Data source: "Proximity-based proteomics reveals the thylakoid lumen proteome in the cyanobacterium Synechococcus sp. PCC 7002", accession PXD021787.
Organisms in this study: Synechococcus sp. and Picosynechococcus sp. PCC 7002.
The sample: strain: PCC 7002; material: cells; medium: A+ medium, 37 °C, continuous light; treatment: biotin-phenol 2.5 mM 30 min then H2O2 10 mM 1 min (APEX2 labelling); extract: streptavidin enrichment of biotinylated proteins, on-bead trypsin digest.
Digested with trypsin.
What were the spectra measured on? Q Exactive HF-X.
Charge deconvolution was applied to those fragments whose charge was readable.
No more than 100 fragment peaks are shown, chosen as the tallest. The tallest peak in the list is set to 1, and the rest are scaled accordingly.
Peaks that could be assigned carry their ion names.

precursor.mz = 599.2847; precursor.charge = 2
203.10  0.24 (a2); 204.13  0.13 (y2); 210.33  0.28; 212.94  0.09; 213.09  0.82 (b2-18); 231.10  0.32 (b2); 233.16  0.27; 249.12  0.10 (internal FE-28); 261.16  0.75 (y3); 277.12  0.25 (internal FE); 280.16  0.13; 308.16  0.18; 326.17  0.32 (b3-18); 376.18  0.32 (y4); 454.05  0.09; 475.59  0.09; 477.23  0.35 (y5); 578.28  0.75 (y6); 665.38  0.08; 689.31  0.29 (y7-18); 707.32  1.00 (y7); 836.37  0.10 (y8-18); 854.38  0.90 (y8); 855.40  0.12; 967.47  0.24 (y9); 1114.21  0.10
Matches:
1) ETLFETTDGGK - 0.99
Explained intensity: 83% | Bonds covered: 8 of 10 | Precursor neutral mass: 1196.555 Da